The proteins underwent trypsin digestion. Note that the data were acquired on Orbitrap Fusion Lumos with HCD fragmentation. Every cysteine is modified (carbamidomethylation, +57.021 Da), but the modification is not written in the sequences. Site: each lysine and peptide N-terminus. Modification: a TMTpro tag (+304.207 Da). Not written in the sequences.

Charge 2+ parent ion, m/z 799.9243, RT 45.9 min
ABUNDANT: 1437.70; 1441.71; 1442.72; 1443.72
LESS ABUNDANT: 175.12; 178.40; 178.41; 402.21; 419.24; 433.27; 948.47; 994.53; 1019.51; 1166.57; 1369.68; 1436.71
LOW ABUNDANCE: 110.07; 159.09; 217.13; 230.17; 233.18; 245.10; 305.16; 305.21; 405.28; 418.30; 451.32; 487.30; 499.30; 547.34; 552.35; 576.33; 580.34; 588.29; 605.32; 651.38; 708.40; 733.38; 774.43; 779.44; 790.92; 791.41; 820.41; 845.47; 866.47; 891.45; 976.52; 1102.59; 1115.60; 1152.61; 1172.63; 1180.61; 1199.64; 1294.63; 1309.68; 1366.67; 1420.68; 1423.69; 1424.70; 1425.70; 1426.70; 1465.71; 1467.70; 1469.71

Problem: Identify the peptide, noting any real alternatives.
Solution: QFAGASQWPFR (prob. 99%)

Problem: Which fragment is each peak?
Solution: y10 = 1166.57, b1 = 433.27, y3-NH3 = 402.21, y9 = 1019.51, b7 = 994.53, y8 = 948.47, y3 = 419.24, y1 = 175.12, Imm-W = 159.09, b5 = 779.44, b2 = 580.34, b4 = 708.40, b8 = 1180.61, y4 = 605.32, a1 = 405.28, tag ion = 305.21, b3 = 651.38, y4-NH3 = 588.29, precursor-NH3 2+ = 791.41, b6 = 866.47, a8 = 1152.61, b7-H2O = 976.52, y6 = 820.41, y2-NH3 = 305.16, a2 = 552.35, y7 = 891.45, precursor-H2O 2+ = 790.92, y5 = 733.38